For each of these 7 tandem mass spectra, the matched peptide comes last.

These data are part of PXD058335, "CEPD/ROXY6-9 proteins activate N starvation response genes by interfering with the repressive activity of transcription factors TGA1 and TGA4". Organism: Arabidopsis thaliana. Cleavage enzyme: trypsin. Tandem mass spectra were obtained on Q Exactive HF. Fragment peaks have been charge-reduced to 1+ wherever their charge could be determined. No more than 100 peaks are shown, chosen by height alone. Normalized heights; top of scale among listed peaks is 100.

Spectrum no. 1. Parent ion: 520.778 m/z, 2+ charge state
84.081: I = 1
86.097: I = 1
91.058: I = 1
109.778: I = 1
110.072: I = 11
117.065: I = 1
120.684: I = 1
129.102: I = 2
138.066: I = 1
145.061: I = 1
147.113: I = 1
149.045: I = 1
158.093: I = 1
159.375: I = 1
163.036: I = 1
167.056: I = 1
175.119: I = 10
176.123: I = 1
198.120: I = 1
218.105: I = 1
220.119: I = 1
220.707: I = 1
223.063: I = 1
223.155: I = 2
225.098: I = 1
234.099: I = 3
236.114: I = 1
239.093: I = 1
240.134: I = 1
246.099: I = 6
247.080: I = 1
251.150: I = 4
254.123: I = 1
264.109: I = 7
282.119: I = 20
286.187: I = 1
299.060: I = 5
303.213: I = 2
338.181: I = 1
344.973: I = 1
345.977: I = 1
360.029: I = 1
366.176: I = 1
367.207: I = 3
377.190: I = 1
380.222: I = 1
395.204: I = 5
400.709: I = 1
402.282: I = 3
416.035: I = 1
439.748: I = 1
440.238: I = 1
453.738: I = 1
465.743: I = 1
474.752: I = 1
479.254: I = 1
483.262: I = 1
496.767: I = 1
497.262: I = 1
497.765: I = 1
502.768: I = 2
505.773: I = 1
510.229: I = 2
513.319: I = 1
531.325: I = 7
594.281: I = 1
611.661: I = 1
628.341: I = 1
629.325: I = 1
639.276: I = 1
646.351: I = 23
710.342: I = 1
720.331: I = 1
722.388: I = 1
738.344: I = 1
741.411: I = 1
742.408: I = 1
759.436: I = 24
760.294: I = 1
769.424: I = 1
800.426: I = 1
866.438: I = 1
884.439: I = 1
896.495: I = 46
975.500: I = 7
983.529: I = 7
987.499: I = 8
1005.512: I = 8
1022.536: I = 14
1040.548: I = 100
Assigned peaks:
1040.548 → parent
896.495 → y7
759.436 → y6
646.351 → y5
282.119 → b3
110.072 → H immonium
175.119 → y1
531.325 → y4
983.529 → y8
264.109 → b3-H2O
395.204 → b4
251.150 → int(HL)
402.282 → y3
367.207 → a4
223.155 → int(HL-CO)
510.229 → b5
303.213 → y2
639.276 → b6
254.123 → a3
439.748 → y7-H2O++
225.098 → int(SH)
738.344 → b7
366.176 → int(HLD)
440.238 → y7-NH3++
629.325 → y5-NH3
145.061 → b2
117.065 → a2
377.190 → b4-H2O
742.408 → y6-NH3
380.222 → y6++
483.262 → y8-H2O++
338.181 → int(SHL)
176.123 → y1 isotope
720.331 → b7-H2O
286.187 → y2-NH3
710.342 → a7
86.097 → L/I immonium
628.341 → y5-H2O
866.438 → b8
84.081 → K-NH3 immonium
513.319 → y4-H2O
158.093 → y1-NH3
Best hit: GSHLDEVKR, probability 99%
Formula: C43H73N15O15; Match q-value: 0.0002; Order not shown by the fragments: none

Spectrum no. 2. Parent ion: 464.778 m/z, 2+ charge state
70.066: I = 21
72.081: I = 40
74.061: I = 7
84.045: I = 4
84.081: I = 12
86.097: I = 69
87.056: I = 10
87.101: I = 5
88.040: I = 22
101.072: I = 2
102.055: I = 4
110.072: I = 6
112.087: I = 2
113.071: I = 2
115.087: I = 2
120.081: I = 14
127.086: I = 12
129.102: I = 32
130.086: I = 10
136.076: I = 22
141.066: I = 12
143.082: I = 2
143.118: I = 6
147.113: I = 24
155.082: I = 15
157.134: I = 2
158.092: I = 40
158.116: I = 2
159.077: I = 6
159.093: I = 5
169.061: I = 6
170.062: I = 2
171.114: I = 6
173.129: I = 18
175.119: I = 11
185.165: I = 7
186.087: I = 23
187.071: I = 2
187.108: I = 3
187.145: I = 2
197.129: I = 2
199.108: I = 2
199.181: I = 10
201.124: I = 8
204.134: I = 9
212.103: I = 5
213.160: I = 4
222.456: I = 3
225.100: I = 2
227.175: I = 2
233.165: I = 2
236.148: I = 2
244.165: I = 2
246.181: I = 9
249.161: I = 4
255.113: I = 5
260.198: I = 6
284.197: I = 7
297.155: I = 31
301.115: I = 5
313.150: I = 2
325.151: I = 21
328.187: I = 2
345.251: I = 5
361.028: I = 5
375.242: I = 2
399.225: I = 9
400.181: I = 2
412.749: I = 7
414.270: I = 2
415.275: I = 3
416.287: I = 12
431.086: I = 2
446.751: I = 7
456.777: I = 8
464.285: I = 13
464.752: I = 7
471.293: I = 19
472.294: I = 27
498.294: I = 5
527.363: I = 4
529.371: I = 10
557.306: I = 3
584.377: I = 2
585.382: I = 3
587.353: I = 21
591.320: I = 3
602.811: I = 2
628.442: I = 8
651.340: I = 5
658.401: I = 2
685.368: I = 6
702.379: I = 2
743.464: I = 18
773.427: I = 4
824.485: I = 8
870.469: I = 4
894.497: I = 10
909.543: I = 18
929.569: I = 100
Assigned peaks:
86.097 → L/I immonium
72.081 → V immonium
158.092 → a2
129.102 → y1-H2O
147.113 → y1
186.087 → b2
88.040 → D immonium
743.464 → y7
84.081 → K-NH3 immonium
416.287 → y4
130.086 → y1-NH3
529.371 → y5
87.056 → a1
246.181 → y2
399.225 → int(ADVI)
628.442 → y6
284.197 → int(VIA)
169.061 → b2-NH3
301.115 → b3
87.101 → L/I immonium isotope
345.251 → y3
328.187 → int(DVI)
400.181 → b4
Best hit: NADVIAVVK, probability 99%
Formula: C41H73N11O13; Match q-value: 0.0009; Order not shown by the fragments: N1-A2

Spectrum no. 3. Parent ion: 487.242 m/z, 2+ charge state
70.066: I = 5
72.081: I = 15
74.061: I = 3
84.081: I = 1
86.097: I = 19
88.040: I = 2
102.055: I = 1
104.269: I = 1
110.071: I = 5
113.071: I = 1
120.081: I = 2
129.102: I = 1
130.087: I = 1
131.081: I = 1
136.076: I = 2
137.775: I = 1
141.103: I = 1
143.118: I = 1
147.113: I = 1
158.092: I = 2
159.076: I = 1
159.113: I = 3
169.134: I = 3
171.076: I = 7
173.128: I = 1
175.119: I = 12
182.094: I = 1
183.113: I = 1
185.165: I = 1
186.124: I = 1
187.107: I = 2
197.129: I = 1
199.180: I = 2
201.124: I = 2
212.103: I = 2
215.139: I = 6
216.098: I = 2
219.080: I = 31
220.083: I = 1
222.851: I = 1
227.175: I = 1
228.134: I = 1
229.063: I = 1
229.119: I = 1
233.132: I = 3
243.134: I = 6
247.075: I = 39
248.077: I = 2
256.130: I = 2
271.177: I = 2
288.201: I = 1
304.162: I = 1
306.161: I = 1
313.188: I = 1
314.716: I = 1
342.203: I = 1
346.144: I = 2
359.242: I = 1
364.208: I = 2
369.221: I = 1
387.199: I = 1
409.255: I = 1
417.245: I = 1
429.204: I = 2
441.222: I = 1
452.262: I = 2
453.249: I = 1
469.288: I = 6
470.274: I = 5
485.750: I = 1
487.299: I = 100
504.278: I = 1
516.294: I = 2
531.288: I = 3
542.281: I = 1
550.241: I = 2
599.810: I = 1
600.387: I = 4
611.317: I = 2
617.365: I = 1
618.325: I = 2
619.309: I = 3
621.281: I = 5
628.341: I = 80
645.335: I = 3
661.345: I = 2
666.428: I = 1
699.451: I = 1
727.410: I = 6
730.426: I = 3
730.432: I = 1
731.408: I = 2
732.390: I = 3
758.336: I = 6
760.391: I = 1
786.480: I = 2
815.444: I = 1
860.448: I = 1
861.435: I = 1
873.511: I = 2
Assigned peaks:
628.341 → y5
247.075 → b2
219.080 → a2
86.097 → L/I immonium
72.081 → V immonium
175.119 → y1
215.139 → int(IE-CO)
243.134 → int(IE)
727.410 → y6
70.066 → P immonium
531.288 → y4
169.134 → int(VP-CO)
248.077 → b2 isotope
212.103 → int(PN)
611.317 → y5-NH3
346.144 → b3
158.092 → y1-NH3
364.208 → y6++
88.040 → a1
306.161 → y5-NH3++
220.083 → a2 isotope
417.245 → y3
304.162 → y2
228.134 → int(NI)
229.063 → b2-H2O
102.055 → E immonium
197.129 → int(VP)
Best hit: DMVPNIER, probability 98%
Formula: C40H68N12O14S; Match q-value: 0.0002; Order not shown by the fragments: D1-M2

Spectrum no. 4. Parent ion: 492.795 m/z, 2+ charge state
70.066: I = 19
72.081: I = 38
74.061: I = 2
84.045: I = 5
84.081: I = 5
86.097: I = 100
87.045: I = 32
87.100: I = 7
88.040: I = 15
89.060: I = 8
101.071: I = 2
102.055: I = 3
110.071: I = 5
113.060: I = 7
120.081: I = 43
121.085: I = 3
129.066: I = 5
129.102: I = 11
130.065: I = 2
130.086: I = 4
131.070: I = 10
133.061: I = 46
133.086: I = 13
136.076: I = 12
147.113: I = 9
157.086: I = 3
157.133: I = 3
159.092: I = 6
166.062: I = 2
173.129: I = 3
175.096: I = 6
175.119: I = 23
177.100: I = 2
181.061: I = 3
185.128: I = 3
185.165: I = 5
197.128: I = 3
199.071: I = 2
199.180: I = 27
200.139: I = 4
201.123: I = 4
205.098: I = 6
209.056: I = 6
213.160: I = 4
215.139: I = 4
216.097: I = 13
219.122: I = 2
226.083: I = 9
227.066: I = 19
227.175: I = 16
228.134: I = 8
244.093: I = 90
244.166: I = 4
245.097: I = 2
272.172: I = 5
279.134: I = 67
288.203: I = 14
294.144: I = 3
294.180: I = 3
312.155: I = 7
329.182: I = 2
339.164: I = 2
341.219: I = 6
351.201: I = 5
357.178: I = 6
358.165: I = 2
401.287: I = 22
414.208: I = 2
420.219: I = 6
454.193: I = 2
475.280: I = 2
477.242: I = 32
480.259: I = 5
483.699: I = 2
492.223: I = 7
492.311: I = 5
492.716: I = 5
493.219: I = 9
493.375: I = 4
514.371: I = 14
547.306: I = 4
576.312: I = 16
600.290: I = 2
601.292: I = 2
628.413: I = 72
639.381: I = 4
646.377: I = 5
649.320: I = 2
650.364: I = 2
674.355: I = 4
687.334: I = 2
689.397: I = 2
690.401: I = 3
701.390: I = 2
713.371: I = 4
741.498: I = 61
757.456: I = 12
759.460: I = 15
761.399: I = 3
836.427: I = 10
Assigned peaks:
86.097 → L/I immonium
244.093 → b2
628.413 → y5
741.498 → y6
199.180 → int(IL-CO)
175.119 → y1
401.287 → y3
227.066 → b2-NH3
227.175 → int(IL)
88.040 → a1
288.203 → y2
514.371 → y4
216.097 → a2
226.083 → b2-H2O
228.134 → int(IN)
87.100 → L/I immonium isotope
341.219 → int(INI)
357.178 → b3
84.045 → Q-NH3 immonium
200.139 → int(IN-CO)
329.182 → a3
454.193 → b4-NH3
101.071 → Q immonium
339.164 → b3-H2O
245.097 → b2 isotope
Best hit: DQINILLR, probability 99%
Formula: C43H77N13O13; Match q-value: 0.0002; Order not shown by the fragments: D1-Q2

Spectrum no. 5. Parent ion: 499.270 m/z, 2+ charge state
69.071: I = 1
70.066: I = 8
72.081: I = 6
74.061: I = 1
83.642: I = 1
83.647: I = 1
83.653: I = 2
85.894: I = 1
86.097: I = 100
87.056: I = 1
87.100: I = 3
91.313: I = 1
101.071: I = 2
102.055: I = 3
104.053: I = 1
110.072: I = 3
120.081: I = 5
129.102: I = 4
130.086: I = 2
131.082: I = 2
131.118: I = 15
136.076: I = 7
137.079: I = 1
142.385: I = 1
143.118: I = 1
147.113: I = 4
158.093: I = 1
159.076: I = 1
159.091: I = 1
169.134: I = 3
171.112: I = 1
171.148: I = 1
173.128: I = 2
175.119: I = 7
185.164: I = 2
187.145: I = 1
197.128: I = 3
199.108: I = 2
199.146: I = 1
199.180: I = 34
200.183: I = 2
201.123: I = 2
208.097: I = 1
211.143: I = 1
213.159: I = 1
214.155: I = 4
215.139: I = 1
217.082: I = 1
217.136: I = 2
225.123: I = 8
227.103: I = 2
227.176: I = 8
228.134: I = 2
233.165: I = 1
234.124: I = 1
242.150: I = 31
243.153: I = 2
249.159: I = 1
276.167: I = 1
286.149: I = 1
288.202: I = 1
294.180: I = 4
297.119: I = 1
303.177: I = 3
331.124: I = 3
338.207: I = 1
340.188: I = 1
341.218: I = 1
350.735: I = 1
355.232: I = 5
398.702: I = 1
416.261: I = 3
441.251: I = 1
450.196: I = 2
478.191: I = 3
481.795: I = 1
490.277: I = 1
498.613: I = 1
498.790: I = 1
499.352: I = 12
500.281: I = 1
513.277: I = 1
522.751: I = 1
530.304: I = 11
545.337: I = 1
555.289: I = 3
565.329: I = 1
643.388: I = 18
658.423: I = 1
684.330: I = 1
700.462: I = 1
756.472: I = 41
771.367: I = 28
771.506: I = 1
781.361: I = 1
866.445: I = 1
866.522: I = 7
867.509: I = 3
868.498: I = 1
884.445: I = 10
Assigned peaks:
86.097 → L/I immonium
199.180 → a2
771.367 → y6
884.445 → y7
227.176 → b2
120.081 → F immonium
129.102 → y1-H2O
294.180 → y2
147.113 → y1
331.124 → int(SEN)
478.191 → int(SENF)
555.289 → y4
102.055 → E immonium
87.100 → L/I immonium isotope
201.123 → int(LS)
173.128 → int(LS-CO)
200.183 → a2 isotope
130.086 → y1-NH3
441.251 → y3
684.330 → y5
87.056 → N immonium
866.445 → y7-H2O
217.082 → int(SE)
Best hit: ILSENFFK, probability 98%
Formula: C48H72N10O13; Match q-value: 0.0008; Order not shown by the fragments: none

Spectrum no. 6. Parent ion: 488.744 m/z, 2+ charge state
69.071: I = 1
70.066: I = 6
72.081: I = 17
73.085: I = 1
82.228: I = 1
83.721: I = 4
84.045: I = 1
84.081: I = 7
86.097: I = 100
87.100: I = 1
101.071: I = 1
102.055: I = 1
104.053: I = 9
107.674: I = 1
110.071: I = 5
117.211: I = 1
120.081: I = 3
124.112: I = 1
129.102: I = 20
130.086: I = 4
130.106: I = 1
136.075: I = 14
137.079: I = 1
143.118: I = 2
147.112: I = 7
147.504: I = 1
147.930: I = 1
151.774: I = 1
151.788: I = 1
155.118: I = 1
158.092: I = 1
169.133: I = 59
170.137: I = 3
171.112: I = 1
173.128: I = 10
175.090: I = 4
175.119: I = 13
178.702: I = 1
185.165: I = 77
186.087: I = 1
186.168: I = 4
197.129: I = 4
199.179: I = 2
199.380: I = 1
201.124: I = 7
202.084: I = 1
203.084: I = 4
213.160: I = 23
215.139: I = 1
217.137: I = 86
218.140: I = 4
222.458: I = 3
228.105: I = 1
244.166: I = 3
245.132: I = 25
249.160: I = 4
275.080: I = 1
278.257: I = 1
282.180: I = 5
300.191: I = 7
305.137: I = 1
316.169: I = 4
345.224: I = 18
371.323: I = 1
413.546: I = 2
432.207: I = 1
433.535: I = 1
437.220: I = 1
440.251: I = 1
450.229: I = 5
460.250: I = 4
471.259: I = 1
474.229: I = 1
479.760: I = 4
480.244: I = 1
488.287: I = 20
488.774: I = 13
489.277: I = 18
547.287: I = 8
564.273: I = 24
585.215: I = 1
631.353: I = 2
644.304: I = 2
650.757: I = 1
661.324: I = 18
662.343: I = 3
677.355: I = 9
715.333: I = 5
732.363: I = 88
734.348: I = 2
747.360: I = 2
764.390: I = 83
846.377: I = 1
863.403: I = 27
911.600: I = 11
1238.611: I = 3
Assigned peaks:
86.097 → L/I immonium
732.363 → y7
217.137 → a2
863.403 → y8
245.132 → b2
345.224 → y3
661.324 → y6
175.119 → y1
104.053 → M immonium
547.287 → y5
715.333 → y7-NH3
218.140 → a2 isotope
175.090 → int(MA-CO)
460.250 → y4
203.084 → int(MA)
316.169 → b3
143.118 → int(GL-CO)
644.304 → y6-NH3
158.092 → y1-NH3
846.377 → y8-NH3
432.207 → y8++
87.100 → L/I immonium isotope
171.112 → int(GL)
186.087 → int(AN)
202.084 → int(NS)
Best hit: IMANSDGLR, probability 90%
Formula: C39H69N13O14S; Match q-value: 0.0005; Order not shown by the fragments: G7-L8

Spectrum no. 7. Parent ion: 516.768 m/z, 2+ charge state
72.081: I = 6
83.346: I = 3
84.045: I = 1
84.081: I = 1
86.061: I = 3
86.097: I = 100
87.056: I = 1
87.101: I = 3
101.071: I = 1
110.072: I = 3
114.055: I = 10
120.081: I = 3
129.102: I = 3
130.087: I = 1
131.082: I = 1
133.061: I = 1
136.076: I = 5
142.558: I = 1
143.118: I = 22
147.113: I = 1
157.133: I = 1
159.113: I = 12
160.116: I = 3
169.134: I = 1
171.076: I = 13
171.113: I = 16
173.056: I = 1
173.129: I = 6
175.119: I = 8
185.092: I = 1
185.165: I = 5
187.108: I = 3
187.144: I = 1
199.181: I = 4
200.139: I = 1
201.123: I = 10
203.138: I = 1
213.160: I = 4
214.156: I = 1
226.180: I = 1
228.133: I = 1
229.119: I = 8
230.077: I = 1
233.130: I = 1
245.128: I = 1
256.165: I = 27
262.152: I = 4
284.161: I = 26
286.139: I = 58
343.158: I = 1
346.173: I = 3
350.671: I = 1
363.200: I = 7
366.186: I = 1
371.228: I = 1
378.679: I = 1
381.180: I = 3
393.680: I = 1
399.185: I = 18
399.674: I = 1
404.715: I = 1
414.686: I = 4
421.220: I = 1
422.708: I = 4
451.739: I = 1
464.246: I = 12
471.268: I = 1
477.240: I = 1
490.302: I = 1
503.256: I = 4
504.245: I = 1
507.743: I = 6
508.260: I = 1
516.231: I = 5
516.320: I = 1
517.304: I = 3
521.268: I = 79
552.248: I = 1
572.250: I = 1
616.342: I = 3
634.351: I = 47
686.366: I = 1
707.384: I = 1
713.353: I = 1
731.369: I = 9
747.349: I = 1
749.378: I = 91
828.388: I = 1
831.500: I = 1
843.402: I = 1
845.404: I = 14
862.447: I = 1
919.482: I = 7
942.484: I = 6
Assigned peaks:
86.097 → L/I immonium
749.378 → y7
521.268 → y5
286.139 → int(GLD)
634.351 → y6
256.165 → a3
284.161 → b3
143.118 → int(GL-CO)
399.185 → b4
171.113 → int(GL)
171.076 → b2
464.246 → y4
201.123 → int(LD-CO)
114.055 → b1
731.369 → y7-H2O
175.119 → y1
229.119 → int(LD)
363.200 → y3
919.482 → y9
503.256 → y5-H2O
262.152 → y2
87.101 → L/I immonium isotope
616.342 → y6-H2O
86.061 → a1
381.180 → b4-H2O
346.173 → y3-NH3
504.245 → y5-NH3
366.186 → y7-H2O++
508.260 → parent-NH3++
Best hit: [Acetyl]-AGLDLGTTSR, probability 99%
Formula: C42H73N13O17; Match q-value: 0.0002; Order not shown by the fragments: none